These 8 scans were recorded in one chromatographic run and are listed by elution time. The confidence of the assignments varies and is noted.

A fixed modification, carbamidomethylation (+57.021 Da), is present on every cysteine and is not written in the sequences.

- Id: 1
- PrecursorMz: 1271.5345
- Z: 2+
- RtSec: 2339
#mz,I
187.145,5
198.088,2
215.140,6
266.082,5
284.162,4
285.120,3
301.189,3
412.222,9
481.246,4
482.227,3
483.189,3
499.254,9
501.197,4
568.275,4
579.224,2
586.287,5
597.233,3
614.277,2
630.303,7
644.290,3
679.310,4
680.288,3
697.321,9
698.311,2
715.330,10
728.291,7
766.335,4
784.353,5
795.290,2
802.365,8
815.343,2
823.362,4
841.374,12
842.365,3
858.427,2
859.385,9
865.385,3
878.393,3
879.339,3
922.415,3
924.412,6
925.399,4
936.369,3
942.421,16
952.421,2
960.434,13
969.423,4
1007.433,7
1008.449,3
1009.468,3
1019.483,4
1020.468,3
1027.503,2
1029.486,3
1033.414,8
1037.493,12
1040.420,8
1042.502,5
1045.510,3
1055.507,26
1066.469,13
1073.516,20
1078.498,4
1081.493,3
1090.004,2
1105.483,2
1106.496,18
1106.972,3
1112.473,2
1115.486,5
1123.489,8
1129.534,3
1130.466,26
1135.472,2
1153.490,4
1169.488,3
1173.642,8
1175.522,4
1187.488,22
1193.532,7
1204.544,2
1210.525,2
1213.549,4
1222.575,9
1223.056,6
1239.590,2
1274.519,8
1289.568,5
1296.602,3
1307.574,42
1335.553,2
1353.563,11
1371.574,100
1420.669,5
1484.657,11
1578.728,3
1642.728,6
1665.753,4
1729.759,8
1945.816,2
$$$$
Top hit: TLS(+79.97)QSSESGTLPSGPPGHTM(+15.99)EVSC
Confidence: 80%
Lower-ranked matches: TLSQS(+79.97)SESGTLPSGPPGHTM(+15.99)EVSC - 15%
The peaks do not settle the modification site.
From protein: Protein NDRG2 (Ndrg2, Q9QYG0)
Location: 348-371
Organism: Mus musculus
Assignments (top candidate): 266.082 [y2], 879.339 [y7], 1033.414 [y9], 1130.466 [y10], 1187.488 [y11], 1274.519 [y12], 1371.574 [y13], 1484.657 [y14], 1642.728 [y16], 1729.759 [y17], 865.385 [y17++], 215.140 [b2], 597.233 [b5], 815.343 [y7-CH4SO], 1066.469 [y10-CH4SO], 1123.489 [y11-CH4SO], 1169.488 [y11-H2O], 1210.525 [y12-CH4SO], 1307.574 [y13-CH4SO], 1353.563 [y13-H2O], 784.353 [y15-H2O++], 1578.728 [y16-CH4SO], 1665.753 [y17-CH4SO], 1115.486 [y22-H3PO4++], 284.162 [b3-H3PO4], 412.222 [b4-H3PO4], 499.254 [b5-H3PO4], 579.224 [b5-H2O], 586.287 [b6-H3PO4], 715.330 [b7-H3PO4], 795.290 [b7-H2O], 802.365 [b8-H3PO4], 859.385 [b9-H3PO4], 960.434 [b10-H3PO4], 1073.516 [b11-H3PO4], 1153.490 [b11-H2O], 942.421 [b19-H2O++], 1090.004 [b22-H3PO4++], 187.145 [a2]

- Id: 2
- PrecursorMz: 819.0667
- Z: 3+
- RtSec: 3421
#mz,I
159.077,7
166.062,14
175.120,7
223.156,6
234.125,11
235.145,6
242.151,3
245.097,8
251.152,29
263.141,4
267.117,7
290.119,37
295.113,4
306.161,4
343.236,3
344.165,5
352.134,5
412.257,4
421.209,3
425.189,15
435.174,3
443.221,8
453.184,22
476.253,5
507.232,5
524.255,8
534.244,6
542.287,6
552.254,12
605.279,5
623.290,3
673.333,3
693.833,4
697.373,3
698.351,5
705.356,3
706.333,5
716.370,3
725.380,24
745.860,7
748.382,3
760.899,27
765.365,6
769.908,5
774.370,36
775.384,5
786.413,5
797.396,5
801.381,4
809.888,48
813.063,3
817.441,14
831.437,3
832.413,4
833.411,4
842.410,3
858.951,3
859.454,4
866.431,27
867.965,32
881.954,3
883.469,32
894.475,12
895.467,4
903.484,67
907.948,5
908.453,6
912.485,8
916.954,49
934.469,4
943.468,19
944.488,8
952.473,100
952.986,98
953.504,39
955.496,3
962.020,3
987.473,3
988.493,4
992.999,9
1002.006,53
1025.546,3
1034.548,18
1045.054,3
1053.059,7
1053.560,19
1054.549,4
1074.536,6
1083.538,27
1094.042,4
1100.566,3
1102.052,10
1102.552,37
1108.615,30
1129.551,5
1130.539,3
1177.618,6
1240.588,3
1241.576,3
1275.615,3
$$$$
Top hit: TGMYVATLAGSQS(+79.97)PKPLMVHMR
Confidence: 95%
Modifications: phosphorylation on S13
Precursor mass error: +6.5 ppm
Intensity explained: 65%
From protein: Sodium-dependent proline transporter (Slc6a7, Q6PGE7)
Location: 588-609
Organism: Mus musculus
Assignments: 175.120 [y1], 306.161 [y2], 443.221 [y3], 542.287 [y4], 673.333 [y5], 786.413 [y6], 883.469 [y7], 1108.615 [y9], 1275.615 [y10], 745.860 [y12++], 774.370 [y13++], 809.888 [y14++], 866.431 [y15++], 916.954 [y16++], 952.473 [y17++], 1002.006 [y18++], 1083.538 [y19++], 159.077 [b2], 290.119 [b3], 453.184 [b4], 552.254 [b5], 623.290 [b6], 908.453 [b9], 693.833 [y11-NH3++], 725.380 [y13-H3PO4++], 765.365 [y13-H2O++], 760.899 [y14-H3PO4++], 801.381 [y14-NH3++], 817.441 [y15-H3PO4++], 867.965 [y16-H3PO4++], 907.948 [y16-H2O++], 903.484 [y17-H3PO4++], 943.468 [y17-H2O++], 992.999 [y18-H2O++], 1034.548 [y19-H3PO4++], 1074.536 [y19-H2O++], 435.174 [b4-H2O], 534.244 [b5-H2O], 605.279 [b6-H2O], 706.333 [b7-H2O], 425.189 [a4], 524.255 [a5], 813.063 [precursor-H2O+++], 235.145 [internal YV-CO], 242.151 [internal LAG], 263.141 [internal YV], 267.117 [internal MY-CO], 295.113 [internal MY], 352.134 [internal GMY]

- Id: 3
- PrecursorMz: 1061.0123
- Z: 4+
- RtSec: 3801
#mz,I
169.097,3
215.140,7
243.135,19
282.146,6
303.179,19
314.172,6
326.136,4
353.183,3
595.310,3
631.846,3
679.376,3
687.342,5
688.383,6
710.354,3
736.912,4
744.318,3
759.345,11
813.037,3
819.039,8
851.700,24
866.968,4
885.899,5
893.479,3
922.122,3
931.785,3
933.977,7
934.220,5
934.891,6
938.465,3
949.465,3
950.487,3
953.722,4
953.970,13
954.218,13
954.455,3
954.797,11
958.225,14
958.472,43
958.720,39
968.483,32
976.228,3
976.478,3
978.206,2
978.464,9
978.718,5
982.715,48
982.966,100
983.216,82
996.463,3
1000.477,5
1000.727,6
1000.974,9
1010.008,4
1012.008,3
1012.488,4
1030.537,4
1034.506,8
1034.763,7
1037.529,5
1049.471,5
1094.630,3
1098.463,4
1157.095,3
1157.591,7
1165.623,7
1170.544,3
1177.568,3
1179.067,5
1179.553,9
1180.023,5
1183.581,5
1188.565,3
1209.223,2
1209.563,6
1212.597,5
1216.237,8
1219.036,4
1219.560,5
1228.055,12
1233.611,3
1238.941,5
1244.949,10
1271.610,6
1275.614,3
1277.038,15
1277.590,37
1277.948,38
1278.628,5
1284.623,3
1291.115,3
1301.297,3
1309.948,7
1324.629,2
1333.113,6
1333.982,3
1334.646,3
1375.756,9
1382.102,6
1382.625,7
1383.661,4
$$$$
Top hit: LEAPPSPSLGSGLGSKPLPPYPTEPSS(+79.97)PERS(+79.97)PPSPATDQR
Confidence: 65%
Lower-ranked matches: LEAPPSPSLGSGLGSKPLPPYPTEPS(+79.97)SPERS(+79.97)PPSPATDQR - 20%
The peaks do not settle the modification site.
From protein: Capping protein, Arp2/3 and myosin-I linker protein 2 (Carmil2, Q3V3V9)
Location: 1251-1290
Organism: Mus musculus
Assignments (top candidate): 303.179 [y2], 687.342 [y6], 968.483 [y9], 759.345 [y13++], 934.891 [y16++], 1098.463 [y19++], 1277.038 [y22++], 851.700 [y22+++], 1382.102 [y24++], 1216.237 [y34+++], 1277.590 [y36+++], 1309.948 [y37+++], 982.715 [y37++++], 1000.477 [y38++++], 243.135 [b2], 314.172 [b3], 595.310 [b6], 950.487 [y9-H2O], 710.354 [y13-H3PO4++], 885.899 [y16-H3PO4++], 1049.471 [y19-H3PO4++], 1228.055 [y22-H3PO4++], 1333.113 [y24-H3PO4++], 215.140 [a2], 282.146 [internal PPS], 353.183 [internal APPS], 982.966 [y37++++ 13C], 983.216 [y37++++ 13C2], 1000.727 [y38++++ 13C], 1000.974 [y38++++ 13C2]

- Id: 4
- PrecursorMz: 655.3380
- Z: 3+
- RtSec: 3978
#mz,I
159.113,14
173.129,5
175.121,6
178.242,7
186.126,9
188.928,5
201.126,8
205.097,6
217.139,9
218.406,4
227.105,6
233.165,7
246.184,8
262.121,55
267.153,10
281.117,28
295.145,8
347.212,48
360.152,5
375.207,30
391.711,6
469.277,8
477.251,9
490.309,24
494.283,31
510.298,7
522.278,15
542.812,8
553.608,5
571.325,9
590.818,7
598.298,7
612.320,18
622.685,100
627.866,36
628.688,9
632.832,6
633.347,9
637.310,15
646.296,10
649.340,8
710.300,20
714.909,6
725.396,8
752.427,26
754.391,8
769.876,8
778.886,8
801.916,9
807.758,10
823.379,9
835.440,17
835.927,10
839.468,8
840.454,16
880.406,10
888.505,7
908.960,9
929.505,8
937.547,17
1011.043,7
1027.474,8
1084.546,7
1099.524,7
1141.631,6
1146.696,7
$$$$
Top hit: RAS(+79.97)LSDIGFGKLETYVK
Confidence: 55%
Lower-ranked matches: RASLS(+79.97)DIGFGKLETYVK - 30%
The peaks do not settle the modification site.
From protein: Cyclin-dependent kinase 18 (Cdk18, Q04899)
Location: 107-123
Organism: Mus musculus
Assignments (top candidate): 246.184 [y2], 510.298 [y4], 752.427 [y6], 937.547 [y8], 469.277 [y8++], 542.812 [y9++], 1141.631 [y10], 571.325 [y10++], 627.866 [y11++], 710.300 [b6], 823.379 [b7], 880.406 [b8], 1027.474 [b9], 612.320 [b6-H3PO4], 725.396 [b7-H3PO4], 391.711 [b8-H3PO4++], 929.505 [b9-H3PO4], 769.876 [b14-NH3++], 622.685 [precursor-H3PO4+++], 649.340 [precursor-H2O+++], 262.121 [internal GFG], 375.207 [internal IGFG]

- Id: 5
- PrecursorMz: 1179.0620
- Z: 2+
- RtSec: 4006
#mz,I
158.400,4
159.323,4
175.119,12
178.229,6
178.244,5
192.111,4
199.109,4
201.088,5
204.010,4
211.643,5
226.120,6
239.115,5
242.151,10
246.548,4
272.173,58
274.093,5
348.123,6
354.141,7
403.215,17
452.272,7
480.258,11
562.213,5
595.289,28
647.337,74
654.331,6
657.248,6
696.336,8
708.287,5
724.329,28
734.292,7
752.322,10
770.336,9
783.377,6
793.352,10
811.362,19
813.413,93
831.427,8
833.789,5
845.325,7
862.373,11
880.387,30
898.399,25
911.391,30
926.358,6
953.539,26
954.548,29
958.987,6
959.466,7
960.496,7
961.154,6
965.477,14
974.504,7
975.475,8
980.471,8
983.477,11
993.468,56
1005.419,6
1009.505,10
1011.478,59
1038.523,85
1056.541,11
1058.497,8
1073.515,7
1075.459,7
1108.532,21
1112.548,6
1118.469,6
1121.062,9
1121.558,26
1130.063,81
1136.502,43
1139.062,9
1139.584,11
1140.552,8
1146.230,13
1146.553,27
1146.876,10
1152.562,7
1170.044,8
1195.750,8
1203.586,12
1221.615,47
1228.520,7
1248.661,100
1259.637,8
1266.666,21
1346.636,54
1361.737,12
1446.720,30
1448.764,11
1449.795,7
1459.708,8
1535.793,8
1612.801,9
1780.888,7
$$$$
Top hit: LQTHDESSLPLPQPS(+79.97)PFMPR
Confidence: 99%
Modifications: phosphorylation on S15
Precursor mass error: +7.3 ppm
Intensity explained: 68%
From protein: Regulating synaptic membrane exocytosis protein 1 (Rims1, Q99NE5)
Location: 702-721
Organism: Mus musculus
Assignments: 175.119 [y1], 272.173 [y2], 403.215 [y3], 647.337 [y5], 911.391 [y7], 1136.502 [y9], 1346.636 [y11], 1058.497 [y18++], 242.151 [b2], 480.258 [b4], 595.289 [b5], 724.329 [b6], 811.362 [b7], 898.399 [b8], 1011.478 [b9], 1108.532 [b10], 1221.615 [b11], 1446.720 [b13], 813.413 [y7-H3PO4], 1038.523 [y9-H3PO4], 1248.661 [y11-H3PO4], 1361.737 [y12-H3PO4], 1448.764 [y13-H3PO4], 1009.505 [y18-H3PO4++], 793.352 [b7-H2O], 880.387 [b8-H2O], 993.468 [b9-H2O], 1612.801 [b15-H3PO4], 696.336 [a6], 983.477 [a9], 1130.063 [precursor-H3PO4++], 1170.044 [precursor-H2O++], 226.120 [internal PQ], 239.115 [internal TH], 354.141 [internal THD], 734.292 [internal PQPS(+79.97)PF]

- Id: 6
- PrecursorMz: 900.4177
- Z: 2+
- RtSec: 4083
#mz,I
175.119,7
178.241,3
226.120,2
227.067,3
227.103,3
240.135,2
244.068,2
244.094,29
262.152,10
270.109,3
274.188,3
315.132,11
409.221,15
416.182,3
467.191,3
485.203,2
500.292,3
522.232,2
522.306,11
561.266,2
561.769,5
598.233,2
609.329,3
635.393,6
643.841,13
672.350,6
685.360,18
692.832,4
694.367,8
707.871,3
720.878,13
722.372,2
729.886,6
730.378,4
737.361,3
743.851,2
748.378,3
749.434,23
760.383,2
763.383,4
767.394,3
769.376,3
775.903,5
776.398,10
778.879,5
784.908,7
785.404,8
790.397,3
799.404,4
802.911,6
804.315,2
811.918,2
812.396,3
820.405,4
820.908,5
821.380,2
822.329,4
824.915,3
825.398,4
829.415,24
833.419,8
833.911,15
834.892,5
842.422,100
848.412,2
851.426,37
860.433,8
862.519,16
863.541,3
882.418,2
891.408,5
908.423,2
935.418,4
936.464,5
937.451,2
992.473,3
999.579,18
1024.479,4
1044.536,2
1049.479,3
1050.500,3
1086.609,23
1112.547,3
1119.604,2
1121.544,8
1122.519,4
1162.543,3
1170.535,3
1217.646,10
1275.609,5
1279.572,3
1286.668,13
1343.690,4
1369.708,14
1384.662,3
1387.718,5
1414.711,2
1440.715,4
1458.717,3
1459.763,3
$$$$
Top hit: DQATS(+79.97)MSHINLLFSR
Confidence: 99%
Modifications: phosphorylation on S5
Precursor mass error: +7.5 ppm
Intensity explained: 41%
From protein: Family with sequence similarity 171, member A1 (Fam171a1, A2ATK9)
Location: 354-368
Organism: Mus musculus
Assignments: 175.119 [y1], 262.152 [y2], 409.221 [y3], 522.306 [y4], 635.393 [y5], 749.434 [y6], 862.519 [y7], 999.579 [y8], 500.292 [y8++], 1086.609 [y9], 1217.646 [y10], 609.329 [y10++], 1384.662 [y11], 692.832 [y11++], 778.879 [y13++], 244.094 [b2], 315.132 [b3], 416.182 [b4], 1286.668 [y11-H3PO4], 643.841 [y11-H3PO4++], 1387.718 [y12-H3PO4], 694.367 [y12-H3PO4++], 729.886 [y13-H3PO4++], 227.067 [b2-NH3], 485.203 [b5-H3PO4], 1440.715 [b13-H3PO4], 851.426 [precursor-H3PO4++], 891.408 [precursor-H2O++]

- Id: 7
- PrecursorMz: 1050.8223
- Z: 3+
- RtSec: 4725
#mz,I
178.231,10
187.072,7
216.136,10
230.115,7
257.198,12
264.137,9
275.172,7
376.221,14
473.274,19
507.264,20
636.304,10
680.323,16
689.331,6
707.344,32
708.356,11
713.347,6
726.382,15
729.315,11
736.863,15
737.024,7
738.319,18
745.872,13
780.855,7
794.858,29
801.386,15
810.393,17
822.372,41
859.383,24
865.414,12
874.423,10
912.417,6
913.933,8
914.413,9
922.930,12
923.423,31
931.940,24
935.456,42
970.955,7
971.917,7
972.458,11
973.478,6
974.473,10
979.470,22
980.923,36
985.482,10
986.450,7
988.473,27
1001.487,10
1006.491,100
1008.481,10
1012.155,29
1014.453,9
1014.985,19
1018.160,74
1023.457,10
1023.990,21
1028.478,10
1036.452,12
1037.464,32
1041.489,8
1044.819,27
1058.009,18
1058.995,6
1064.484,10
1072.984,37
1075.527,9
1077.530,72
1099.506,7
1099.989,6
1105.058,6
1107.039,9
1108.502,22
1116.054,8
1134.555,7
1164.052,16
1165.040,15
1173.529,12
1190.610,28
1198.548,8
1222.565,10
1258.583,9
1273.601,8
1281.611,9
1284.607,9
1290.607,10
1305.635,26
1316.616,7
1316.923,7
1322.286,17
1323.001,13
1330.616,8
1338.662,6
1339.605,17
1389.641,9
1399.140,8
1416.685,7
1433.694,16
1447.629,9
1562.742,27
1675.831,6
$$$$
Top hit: KKSEPSS(+79.97)PDHGSSAIEQDLAALDAEMTQK
Confidence: 90%
Lower-ranked matches: KKSEPS(+79.97)SPDHGSSAIEQDLAALDAEMTQK - 10%
The peaks do not settle the modification site.
Modifications: phosphorylation on S7
Precursor mass error: +7.2 ppm
Intensity explained: 70%
Assignments (top candidate): 275.172 [y2], 376.221 [y3], 507.264 [y4], 636.304 [y5], 707.344 [y6], 822.372 [y7], 935.456 [y8], 1006.491 [y9], 1077.530 [y10], 1190.610 [y11], 1305.635 [y12], 1433.694 [y13], 1562.742 [y14], 1675.831 [y15], 1058.009 [y20++], 1164.052 [y22++], 1339.605 [y25++], 1447.629 [y27++], 257.198 [b2], 473.274 [b4], 738.319 [b14++], 794.858 [b15++], 859.383 [b16++], 980.923 [b18++], 1037.464 [b19++], 1072.984 [b20++], 1108.502 [b21++], 1165.040 [b22++], 1222.565 [b23++], 689.331 [y6-H2O], 988.473 [y9-H2O], 1416.685 [y13-NH3], 708.356 [y13-H2O++], 865.414 [y16-NH3++], 1198.548 [y23-H3PO4++], 1290.607 [y25-H3PO4++], 726.382 [b7-H3PO4], 1075.527 [b10-H3PO4], 729.315 [b14-H2O++], 745.872 [b15-H3PO4++], 810.393 [b16-H3PO4++], 874.423 [b17-H3PO4++], 914.413 [b17-H2O++], 931.940 [b18-H3PO4++], 971.917 [b18-H2O++], 1023.990 [b20-H3PO4++], 1099.506 [b21-H2O++], 1099.989 [b21-NH3++], 1116.054 [b22-H3PO4++], 1273.601 [b25-H3PO4++], 1389.641 [b27-H3PO4++], 1018.160 [precursor-H3PO4+++], 1044.819 [precursor-H2O+++], 187.072 [internal DA], 216.136 [internal KS], 230.115 [internal TQ]

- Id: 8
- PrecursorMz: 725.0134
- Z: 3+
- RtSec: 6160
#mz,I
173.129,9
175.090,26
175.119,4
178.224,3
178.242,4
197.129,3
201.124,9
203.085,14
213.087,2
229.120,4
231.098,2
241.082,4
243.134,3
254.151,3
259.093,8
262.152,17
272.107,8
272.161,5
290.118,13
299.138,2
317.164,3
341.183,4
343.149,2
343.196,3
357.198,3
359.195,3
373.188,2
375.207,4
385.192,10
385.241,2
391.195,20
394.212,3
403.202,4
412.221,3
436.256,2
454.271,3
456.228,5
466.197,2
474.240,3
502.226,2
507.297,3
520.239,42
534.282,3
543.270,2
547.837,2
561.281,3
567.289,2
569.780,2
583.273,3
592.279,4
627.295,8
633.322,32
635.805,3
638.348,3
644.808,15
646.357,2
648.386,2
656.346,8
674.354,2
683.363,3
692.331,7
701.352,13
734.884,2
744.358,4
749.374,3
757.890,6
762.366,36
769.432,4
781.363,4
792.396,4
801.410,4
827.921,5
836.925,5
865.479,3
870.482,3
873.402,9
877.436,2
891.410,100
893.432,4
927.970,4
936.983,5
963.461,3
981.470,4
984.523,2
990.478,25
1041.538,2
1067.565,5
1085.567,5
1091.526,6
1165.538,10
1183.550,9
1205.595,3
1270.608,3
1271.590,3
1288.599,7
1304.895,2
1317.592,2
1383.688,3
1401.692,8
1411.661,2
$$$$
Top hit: AMSIASILT(+79.97)NTVEELEESR
Confidence: 99%
Modifications: phosphorylation on T9
Precursor mass error: +7.5 ppm
Intensity explained: 78%
From protein: Sodium channel protein type 1 subunit alpha (Scn1a, A2APX8)
Location: 713-731
Organism: Mus musculus
Assignments: 175.119 [y1], 262.152 [y2], 391.195 [y3], 520.239 [y4], 633.322 [y5], 317.164 [y5++], 762.366 [y6], 891.410 [y7], 990.478 [y8], 1091.526 [y9], 203.085 [b2], 290.118 [b3], 403.202 [b4], 474.240 [b5], 674.354 [b7], 1183.550 [b11], 1411.661 [b13], 373.188 [y3-H2O], 502.226 [y4-H2O], 744.358 [y6-H2O], 873.402 [y7-H2O], 1288.599 [y11-H3PO4], 644.808 [y11-H3PO4++], 1401.692 [y12-H3PO4], 701.352 [y12-H3PO4++], 757.890 [y13-H3PO4++], 801.410 [y14-H3PO4++], 836.925 [y15-H3PO4++], 936.983 [y17-H3PO4++], 272.107 [b3-H2O], 385.192 [b4-H2O], 456.228 [b5-H2O], 656.346 [b7-H2O], 769.432 [b8-H2O], 870.482 [b9-H3PO4], 984.523 [b10-H3PO4], 1085.567 [b11-H3PO4], 1165.538 [b11-H2O], 175.090 [a2], 375.207 [a4], 646.357 [a7], 173.129 [internal SI-CO], 201.124 [internal SI], 229.120 [internal VE], 231.098 [internal EE-CO], 241.082 [internal EE-H2O], 243.134 [internal EL], 254.151 [internal SIA-H2O], 259.093 [internal EE], 272.161 [internal SIA], 359.195 [internal SIAS]

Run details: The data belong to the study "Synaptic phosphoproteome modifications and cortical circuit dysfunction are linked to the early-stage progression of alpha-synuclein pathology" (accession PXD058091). The sample comes from Mus musculus. Conditions of this sample: strain: C57; material: sensorimotor cortex homogenate; treatment: alpha-synuclein preformed fibrils; time: 3 months post-injection; extract: phosphopeptide enrichment (PolyMAC). The proteins were cleaved with trypsin. How were the spectra acquired? On Orbitrap Fusion Lumos, using HCD.